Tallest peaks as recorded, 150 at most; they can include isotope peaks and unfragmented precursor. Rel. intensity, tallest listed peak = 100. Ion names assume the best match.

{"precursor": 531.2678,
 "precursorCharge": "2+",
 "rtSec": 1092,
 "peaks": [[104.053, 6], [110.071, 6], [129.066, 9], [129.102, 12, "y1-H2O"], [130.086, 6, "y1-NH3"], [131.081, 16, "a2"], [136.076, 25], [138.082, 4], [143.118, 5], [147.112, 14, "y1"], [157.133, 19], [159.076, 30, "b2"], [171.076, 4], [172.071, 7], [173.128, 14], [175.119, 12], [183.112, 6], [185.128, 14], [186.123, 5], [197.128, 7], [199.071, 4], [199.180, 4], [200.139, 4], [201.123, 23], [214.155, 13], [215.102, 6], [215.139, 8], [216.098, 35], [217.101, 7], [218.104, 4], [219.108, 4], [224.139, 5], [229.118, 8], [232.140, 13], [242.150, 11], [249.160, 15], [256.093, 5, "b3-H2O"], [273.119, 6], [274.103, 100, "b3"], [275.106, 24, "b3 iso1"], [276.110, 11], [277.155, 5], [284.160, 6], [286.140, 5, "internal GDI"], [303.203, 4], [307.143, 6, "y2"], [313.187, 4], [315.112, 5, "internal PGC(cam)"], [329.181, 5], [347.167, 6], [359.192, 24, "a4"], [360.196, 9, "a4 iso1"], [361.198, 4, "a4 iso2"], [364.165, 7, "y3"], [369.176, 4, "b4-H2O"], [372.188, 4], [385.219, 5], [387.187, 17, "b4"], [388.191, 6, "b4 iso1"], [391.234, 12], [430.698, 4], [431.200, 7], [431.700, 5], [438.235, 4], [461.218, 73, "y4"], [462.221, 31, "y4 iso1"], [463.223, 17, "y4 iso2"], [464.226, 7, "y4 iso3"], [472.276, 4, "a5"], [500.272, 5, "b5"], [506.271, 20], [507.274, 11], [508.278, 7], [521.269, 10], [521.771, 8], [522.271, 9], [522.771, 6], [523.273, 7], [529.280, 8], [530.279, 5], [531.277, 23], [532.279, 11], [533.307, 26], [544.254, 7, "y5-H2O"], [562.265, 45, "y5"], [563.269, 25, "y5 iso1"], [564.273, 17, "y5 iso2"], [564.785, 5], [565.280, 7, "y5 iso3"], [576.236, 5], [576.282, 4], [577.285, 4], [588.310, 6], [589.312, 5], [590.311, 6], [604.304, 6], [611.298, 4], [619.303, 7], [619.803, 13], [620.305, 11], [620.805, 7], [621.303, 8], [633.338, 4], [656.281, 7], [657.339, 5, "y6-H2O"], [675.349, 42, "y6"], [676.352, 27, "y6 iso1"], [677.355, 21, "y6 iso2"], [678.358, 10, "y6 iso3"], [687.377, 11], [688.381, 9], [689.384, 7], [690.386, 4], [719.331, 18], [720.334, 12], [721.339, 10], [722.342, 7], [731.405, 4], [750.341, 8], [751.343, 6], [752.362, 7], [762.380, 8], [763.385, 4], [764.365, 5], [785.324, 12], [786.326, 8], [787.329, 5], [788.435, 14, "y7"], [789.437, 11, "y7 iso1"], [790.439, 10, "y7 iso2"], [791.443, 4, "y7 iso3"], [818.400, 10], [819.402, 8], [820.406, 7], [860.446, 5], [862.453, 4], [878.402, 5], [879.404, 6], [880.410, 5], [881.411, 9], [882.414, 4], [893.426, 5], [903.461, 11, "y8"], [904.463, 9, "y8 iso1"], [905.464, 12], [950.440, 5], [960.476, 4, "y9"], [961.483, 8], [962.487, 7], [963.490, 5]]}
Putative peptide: TGDILTPGC(cam)K, probability 0.99
Modified residues: carbamidomethylation on C9
Chemical formula: C44H76N12O16S
Calculated monoisotopic mass: 1060.5223 Da
Mass error: -1.2 ppm
Backbone bonds with an ion: 9 of 9
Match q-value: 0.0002
Observed mass: 1060.521 Da
Residues the ladder does not order: none

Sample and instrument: Enzyme: trypsin. Fragmentation by HCD; spectra measured on Orbitrap Fusion.